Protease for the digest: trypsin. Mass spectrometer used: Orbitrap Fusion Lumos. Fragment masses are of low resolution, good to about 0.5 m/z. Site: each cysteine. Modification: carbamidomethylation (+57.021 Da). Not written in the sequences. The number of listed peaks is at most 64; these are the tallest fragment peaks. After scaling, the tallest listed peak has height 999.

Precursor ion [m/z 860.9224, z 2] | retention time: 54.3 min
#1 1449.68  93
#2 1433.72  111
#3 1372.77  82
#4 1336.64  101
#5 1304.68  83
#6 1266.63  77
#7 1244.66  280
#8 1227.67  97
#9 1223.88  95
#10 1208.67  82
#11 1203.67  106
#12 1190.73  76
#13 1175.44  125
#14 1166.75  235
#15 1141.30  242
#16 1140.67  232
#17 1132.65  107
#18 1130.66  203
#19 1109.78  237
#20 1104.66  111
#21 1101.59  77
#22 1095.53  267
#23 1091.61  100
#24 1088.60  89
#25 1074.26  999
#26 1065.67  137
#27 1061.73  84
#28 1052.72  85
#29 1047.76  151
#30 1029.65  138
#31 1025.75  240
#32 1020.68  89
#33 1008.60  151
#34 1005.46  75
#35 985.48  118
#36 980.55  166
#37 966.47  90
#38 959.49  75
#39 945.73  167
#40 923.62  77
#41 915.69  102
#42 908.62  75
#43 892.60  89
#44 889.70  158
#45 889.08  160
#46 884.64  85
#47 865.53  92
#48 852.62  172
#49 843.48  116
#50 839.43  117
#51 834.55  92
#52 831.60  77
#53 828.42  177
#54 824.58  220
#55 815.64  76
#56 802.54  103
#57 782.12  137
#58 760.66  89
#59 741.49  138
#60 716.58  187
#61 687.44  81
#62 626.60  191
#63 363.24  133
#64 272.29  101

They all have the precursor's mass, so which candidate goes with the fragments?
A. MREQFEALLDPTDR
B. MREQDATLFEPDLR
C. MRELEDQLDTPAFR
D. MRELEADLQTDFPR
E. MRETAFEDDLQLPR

The answer is E. Ion matches (b and y): 6 for A, 5 for B, 3 for C, 4 for D and 14 for E.

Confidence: 0.99
Explained peaks: 272.29 = y2, 626.60 = y5, 741.49 = y6, 839.43 = y7-NH3, 865.53 = b7, 980.55 = b8, 985.48 = y8, 1095.53 = b9, 1132.65 = y9, 1190.73 = b10-H2O, 1203.67 = y10, 1208.67 = b10, 1304.68 = y11, 1336.64 = b11, 1433.72 = y12, 1449.68 = b12